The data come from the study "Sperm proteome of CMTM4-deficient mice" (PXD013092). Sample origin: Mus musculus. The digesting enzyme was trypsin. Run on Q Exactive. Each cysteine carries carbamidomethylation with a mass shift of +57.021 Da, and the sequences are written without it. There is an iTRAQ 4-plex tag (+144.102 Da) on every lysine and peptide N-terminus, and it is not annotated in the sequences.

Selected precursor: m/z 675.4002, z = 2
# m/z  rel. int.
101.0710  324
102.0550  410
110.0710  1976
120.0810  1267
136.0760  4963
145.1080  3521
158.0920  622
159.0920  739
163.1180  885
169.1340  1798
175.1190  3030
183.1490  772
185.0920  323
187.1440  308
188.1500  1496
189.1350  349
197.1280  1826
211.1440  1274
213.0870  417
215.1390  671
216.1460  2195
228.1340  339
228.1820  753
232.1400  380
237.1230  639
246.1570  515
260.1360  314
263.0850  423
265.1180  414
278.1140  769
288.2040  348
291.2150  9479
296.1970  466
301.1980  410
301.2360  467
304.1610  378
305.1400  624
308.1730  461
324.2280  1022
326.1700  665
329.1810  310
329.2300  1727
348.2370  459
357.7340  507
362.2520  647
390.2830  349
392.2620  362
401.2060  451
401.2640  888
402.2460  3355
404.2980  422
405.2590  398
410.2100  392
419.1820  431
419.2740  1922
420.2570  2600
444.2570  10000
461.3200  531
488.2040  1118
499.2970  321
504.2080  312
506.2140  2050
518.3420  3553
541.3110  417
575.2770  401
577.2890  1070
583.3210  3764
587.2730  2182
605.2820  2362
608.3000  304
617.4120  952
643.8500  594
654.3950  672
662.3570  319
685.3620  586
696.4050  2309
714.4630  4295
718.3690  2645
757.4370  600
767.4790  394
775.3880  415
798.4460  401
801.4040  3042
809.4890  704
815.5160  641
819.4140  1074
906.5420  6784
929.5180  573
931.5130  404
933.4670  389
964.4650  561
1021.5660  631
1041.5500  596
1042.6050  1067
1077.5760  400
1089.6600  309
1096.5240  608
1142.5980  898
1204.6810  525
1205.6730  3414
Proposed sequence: ALDPLLYEK (0.99)
Theoretical neutral mass: 1348.7846 Da; Explained intensity: 47%; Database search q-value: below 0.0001; From protein: Geranylgeranyl transferase type-2 subunit alpha (Rabggta, Q9JHK4); Position in protein: 394-402; Protein's organism: Mus musculus; Precursor neutral mass: 1348.786 Da
Fragment assignments: 102.0550 is imm. E | 136.0760 is imm. Y | 145.1080 is intact tag | 183.1490 is int. PL-CO | 185.0920 is int. DP-CO | 188.1500 is a(1) | 211.1440 is int. PL | 213.0870 is int. DP | 216.1460 is b(1) | 291.2150 is y(1) | 301.2360 is a(2) | 324.2280 is int. PLL | 326.1700 is int. LDP | 329.2300 is b(2) | 402.2460 is y(2)-H2O | 420.2570 is y(2) | 444.2570 is b(3) | 541.3110 is b(4) | 583.3210 is y(3) | 654.3950 is b(5) | 696.4050 is y(4) | 767.4790 is b(6) | 809.4890 is y(5) | 906.5420 is y(6) | 1021.5660 is y(7)